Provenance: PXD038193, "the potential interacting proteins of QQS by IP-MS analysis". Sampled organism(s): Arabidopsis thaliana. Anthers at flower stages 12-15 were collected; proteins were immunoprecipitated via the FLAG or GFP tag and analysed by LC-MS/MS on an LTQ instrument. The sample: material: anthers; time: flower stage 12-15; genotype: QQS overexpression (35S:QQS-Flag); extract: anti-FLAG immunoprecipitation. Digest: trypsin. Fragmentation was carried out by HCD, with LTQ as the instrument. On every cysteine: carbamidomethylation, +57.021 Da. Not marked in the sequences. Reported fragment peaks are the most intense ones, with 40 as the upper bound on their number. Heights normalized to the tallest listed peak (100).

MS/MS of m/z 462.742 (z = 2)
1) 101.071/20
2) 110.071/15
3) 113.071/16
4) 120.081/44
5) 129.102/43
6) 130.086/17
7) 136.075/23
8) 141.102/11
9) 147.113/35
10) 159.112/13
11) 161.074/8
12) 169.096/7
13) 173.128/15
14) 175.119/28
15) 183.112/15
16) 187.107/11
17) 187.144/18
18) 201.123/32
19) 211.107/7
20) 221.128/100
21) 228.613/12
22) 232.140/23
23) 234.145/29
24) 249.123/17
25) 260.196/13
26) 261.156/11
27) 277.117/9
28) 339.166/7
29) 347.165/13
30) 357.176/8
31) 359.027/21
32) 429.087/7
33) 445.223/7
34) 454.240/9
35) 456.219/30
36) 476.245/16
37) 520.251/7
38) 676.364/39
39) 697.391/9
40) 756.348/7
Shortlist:
* TFSLSQNK - 98%
Chemical formula: C40H65N11O14
Theoretical neutral mass: 923.4712 Da
Explained intensity: 44%
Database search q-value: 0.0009
Residues whose order the peaks leave open: T1-F2, S3-L4, S5-Q6
Peak assignments:
mz,ion
101.071,immonium Q
120.081,immonium F
129.102,y1-H2O
130.086,y1-NH3
147.113,y1
221.128,a2
249.123,b2
261.156,y2
476.245,y4
676.364,y6